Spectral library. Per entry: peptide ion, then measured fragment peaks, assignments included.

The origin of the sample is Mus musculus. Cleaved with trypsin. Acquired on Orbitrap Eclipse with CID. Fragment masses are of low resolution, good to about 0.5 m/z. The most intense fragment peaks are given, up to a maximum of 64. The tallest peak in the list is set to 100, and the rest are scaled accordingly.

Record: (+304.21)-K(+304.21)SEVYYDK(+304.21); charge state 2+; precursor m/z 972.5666
mz 451.4 abund 51 "y(1)"
mz 452.7 abund 12
mz 566.4 abund 26 "y(2)"
mz 688.7 abund 9
mz 729.5 abund 24 "y(3)"
mz 737.7 abund 28 "b(1)"
mz 760.5 abund 21
mz 761.7 abund 15
mz 799.0 abund 10
mz 800.9 abund 22
mz 811.3 abund 14
mz 821.5 abund 12
mz 825.0 abund 10
mz 838.5 abund 11
mz 849.1 abund 12
mz 870.6 abund 17
mz 880.3 abund 11
mz 886.9 abund 10
mz 891.6 abund 12
mz 892.3 abund 16 "y(4)"
mz 903.7 abund 11
mz 909.2 abund 29
mz 918.8 abund 28
mz 921.6 abund 27
mz 930.1 abund 18
mz 934.9 abund 10
mz 936.1 abund 61
mz 950.8 abund 10
mz 953.7 abund 14 "b(3)"
mz 954.5 abund 44
mz 955.5 abund 24
mz 963.4 abund 34 "p-H2O 2+"
mz 990.6 abund 9
mz 1003.9 abund 11
mz 1039.5 abund 13
mz 1052.5 abund 21 "b(4)"
mz 1059.0 abund 13
mz 1119.6 abund 13
mz 1120.5 abund 10
mz 1150.9 abund 24
mz 1199.7 abund 16
mz 1207.7 abund 29 "y(7)"
mz 1215.9 abund 28 "b(5)"
mz 1258.5 abund 11
mz 1297.2 abund 10
mz 1378.8 abund 35 "b(6)"
mz 1493.8 abund 100 "b(7)"
mz 1496.7 abund 16
mz 1640.1 abund 19
mz 1660.1 abund 9
mz 1711.8 abund 13
mz 1714.6 abund 20
mz 1765.9 abund 17
mz 1770.7 abund 12
mz 1782.9 abund 36
mz 1783.8 abund 68
mz 1784.9 abund 41
mz 1785.9 abund 23
mz 1786.9 abund 40
mz 1788.0 abund 63
mz 1789.0 abund 40
mz 1790.0 abund 27
mz 1790.7 abund 11
mz 1815.6 abund 15
Confidence in the match: very high, 99%

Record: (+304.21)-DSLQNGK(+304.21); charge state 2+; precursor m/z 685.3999
mz 230.2 abund 7
mz 341.1 abund 16
mz 342.1 abund 12
mz 354.9 abund 6
mz 356.2 abund 6
mz 406.1 abund 7
mz 420.2 abund 16 "b(1)"
mz 429.0 abund 21
mz 430.1 abund 43
mz 434.3 abund 11
mz 451.2 abund 26 "y(1)"
mz 474.9 abund 6
mz 484.3 abund 9
mz 508.3 abund 8 "y(2)"
mz 521.8 abund 7
mz 570.4 abund 11
mz 581.0 abund 10
mz 592.3 abund 6 "a(3)"
mz 619.3 abund 8
mz 620.3 abund 21 "b(3)"
mz 622.0 abund 21
mz 641.2 abund 8
mz 642.7 abund 6
mz 645.3 abund 9
mz 652.1 abund 19
mz 653.4 abund 100
mz 654.6 abund 7
mz 655.4 abund 13
mz 656.9 abund 13
mz 661.2 abund 7
mz 664.1 abund 10
mz 667.4 abund 86
mz 668.6 abund 6
mz 671.9 abund 6
mz 673.7 abund 9
mz 676.5 abund 67 "p-H2O 2+"
mz 733.5 abund 10
mz 748.2 abund 13 "b(4)"
mz 764.9 abund 8
mz 847.4 abund 6
mz 848.3 abund 6
mz 849.3 abund 9
mz 862.3 abund 8 "b(5)"
mz 863.4 abund 11 "y(5)"
mz 932.0 abund 7
mz 933.1 abund 8
mz 937.4 abund 11
mz 947.4 abund 8
mz 949.0 abund 6
mz 949.9 abund 8
mz 950.6 abund 20 "y(6)"
mz 951.4 abund 10 "y(6) M+1"
mz 1137.7 abund 9
mz 1138.4 abund 8
mz 1140.6 abund 9
mz 1197.7 abund 7
mz 1208.8 abund 36
mz 1209.7 abund 58
mz 1210.7 abund 17
mz 1211.6 abund 20
mz 1212.7 abund 29
mz 1213.9 abund 41
mz 1214.8 abund 31
mz 1215.7 abund 15
Confidence in the match: high, 95%

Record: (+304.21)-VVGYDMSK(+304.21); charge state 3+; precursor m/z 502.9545
mz 219.1 abund 3
mz 269.8 abund 6 "y(2) 2+"
mz 281.0 abund 7
mz 326.3 abund 9
mz 335.2 abund 18 "y(3) 2+"
mz 336.0 abund 4
mz 348.3 abund 2
mz 362.3 abund 7 "b(4) 2+"
mz 370.0 abund 1
mz 375.0 abund 2
mz 383.8 abund 12 "y(4)-H2O 2+"
mz 388.3 abund 2
mz 392.9 abund 10 "y(4) 2+"
mz 403.3 abund 2
mz 404.3 abund 14 "b(1)"
mz 412.0 abund 1
mz 412.9 abund 4
mz 415.0 abund 2
mz 419.9 abund 12 "b(5) 2+"
mz 435.2 abund 6
mz 446.6 abund 2
mz 447.7 abund 1
mz 450.2 abund 4
mz 451.3 abund 80 "y(1)"
mz 452.3 abund 8 "y(1) M+1"
mz 467.2 abund 3
mz 472.9 abund 1
mz 474.9 abund 4
mz 484.6 abund 4
mz 485.4 abund 88 "b(6) 2+"
mz 487.5 abund 3
mz 491.0 abund 44
mz 492.0 abund 2
mz 494.0 abund 6
mz 496.3 abund 1
mz 497.0 abund 62 "p-H2O 3+"
mz 505.8 abund 3
mz 514.9 abund 8
mz 520.0 abund 20 "b(7)-H2O 2+"
mz 528.0 abund 2
mz 528.9 abund 100 "b(7) 2+"
mz 530.4 abund 1
mz 537.2 abund 5
mz 538.3 abund 83 "y(2)"
mz 539.5 abund 9 "y(2) M+1"
mz 543.6 abund 2
mz 552.2 abund 2
mz 560.4 abund 8 "b(3)"
mz 561.1 abund 2
mz 566.2 abund 1
mz 593.5 abund 1
mz 651.4 abund 4 "y(3)-H2O"
mz 652.7 abund 1
mz 669.4 abund 7 "y(3)"
mz 723.3 abund 12 "b(4)"
mz 724.5 abund 6 "b(4) M+1"
mz 766.2 abund 2
mz 784.3 abund 2
mz 837.4 abund 3
mz 838.4 abund 53 "b(5)"
mz 839.3 abund 18 "b(5) M+1"
mz 840.4 abund 2
mz 969.4 abund 2 "b(6)"
mz 970.6 abund 2
Confidence in the match: very high, 99%